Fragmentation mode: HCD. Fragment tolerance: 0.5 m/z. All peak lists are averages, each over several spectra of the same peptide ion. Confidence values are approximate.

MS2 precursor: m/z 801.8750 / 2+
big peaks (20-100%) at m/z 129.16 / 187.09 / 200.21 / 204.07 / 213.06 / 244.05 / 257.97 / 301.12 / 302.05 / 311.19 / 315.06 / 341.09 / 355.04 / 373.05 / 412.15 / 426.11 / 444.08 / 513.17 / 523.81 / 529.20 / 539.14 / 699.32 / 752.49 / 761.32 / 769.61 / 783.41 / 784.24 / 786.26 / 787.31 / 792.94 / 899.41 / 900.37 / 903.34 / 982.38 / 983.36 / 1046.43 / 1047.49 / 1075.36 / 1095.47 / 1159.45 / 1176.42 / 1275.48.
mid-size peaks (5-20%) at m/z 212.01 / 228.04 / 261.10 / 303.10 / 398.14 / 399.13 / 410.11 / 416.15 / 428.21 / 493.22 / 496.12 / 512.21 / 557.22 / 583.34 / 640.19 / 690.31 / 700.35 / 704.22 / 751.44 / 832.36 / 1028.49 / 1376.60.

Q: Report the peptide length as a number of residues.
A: 16 residues long.

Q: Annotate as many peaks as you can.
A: 187.09 b2; 204.07 y2; 257.97 b3; 341.09 y3; 355.04 b4-H2O; 373.05 b4; 412.15 y4; 416.15 a5; 426.11 b5-H2O; 444.08 b5; 496.12 y5-NH3; 513.17 y5; 523.81 y10++; 529.20 a6; 539.14 b6-H2O; 557.22 b6; 699.32 y7; 700.35 y7 isotope; 704.22 b7; 786.26 y8; 787.31 y8 isotope; 792.94 precursor-H2O++; 899.41 y9; 900.37 y9 isotope; 1028.49 y10-H2O; 1046.43 y10; 1047.49 y10 isotope; 1159.45 y11

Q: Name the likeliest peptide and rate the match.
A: EGADAIM[+15.9949]LSGETAHGK [very high, 99%]